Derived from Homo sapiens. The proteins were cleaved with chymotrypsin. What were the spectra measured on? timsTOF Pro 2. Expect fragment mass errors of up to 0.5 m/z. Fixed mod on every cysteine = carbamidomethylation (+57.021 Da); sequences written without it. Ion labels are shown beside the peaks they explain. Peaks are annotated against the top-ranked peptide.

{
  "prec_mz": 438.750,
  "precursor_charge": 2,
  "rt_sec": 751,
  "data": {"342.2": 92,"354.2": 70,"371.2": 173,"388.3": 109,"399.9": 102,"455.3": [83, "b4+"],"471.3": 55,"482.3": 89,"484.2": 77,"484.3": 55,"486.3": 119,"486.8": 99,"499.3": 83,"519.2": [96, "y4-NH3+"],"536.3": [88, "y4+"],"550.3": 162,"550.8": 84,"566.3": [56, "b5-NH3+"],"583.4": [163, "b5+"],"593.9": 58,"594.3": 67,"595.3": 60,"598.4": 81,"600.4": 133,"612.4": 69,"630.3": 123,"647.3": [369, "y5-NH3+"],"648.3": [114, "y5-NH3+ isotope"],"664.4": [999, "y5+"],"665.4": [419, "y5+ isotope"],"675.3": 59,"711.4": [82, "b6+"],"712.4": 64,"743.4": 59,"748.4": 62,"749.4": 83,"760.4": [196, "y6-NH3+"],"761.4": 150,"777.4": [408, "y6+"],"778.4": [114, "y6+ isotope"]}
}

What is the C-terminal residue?
The residue is phenylalanine (F).

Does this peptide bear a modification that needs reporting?
No, none to report.

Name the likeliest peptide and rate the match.
VIKNQQF
Match confidence: almost certain, 99%
Not ruled out: -

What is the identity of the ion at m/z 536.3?
m/z 536.3 is identified as y4+, representing the last 4 residues (NQQF), charge 1+.